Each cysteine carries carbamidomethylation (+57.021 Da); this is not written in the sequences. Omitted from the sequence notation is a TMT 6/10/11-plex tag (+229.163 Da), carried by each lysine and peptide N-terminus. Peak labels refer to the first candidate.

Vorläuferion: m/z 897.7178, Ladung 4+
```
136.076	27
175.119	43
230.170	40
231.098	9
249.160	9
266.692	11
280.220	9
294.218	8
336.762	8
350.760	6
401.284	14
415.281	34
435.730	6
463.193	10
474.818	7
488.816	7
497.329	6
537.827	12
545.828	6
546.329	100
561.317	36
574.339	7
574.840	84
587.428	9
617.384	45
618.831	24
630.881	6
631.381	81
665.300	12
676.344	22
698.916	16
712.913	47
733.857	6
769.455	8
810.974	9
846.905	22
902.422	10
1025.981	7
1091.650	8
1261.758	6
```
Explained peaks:
546.329  b5²⁺
574.840  b6²⁺
631.381  b7²⁺
712.913  b8²⁺
175.119  y1
230.170  tag ion
561.317  y7²⁺
415.281  b3²⁺
136.076  immonium Y
618.831  y8²⁺
846.905  y12²⁺
676.344  y9²⁺
665.300  y5
463.193  y3-NH3
902.422  y13-NH3²⁺
587.428  b1
810.974  b10-H2O²⁺
231.098  internal TE
1091.650  b5
294.218  b1²⁺
769.455  b9²⁺
1025.981  y15²⁺
488.816  b4²⁺
733.857  y10²⁺
1261.758  b7
350.760  b2²⁺
Interpretation: KLEFDGLYITEQPEDDDVKGQW[Trp->Kynurenin]DR, probable, 85%; anything else, unlikely, 15%
Mods: oxidation to kynurenine on W22; Formula: C151[13C]12H250N35[15N]3O52; Theoretical neutral mass: 3586.8400 Da; Precursor error: +0.6 ppm; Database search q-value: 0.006; Species: Mus musculus; Measured neutral mass: 3586.842 Da; Residues the ladder does not order: T10-Q12, P13-E14, V18-K19, G20-D23

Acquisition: The sample derives from Mus musculus. Sample details: strain: C57BL/6 background; material: tibialis anterior muscle; health: mixed: healthy and Duchenne muscular dystrophy models; multiplexed genotypes: wild type, mdx, mdx52 (3 mice each); fraction: IEF fraction 23. The digesting enzyme was trypsin. Instrument: Q Exactive; fragmentation: HCD.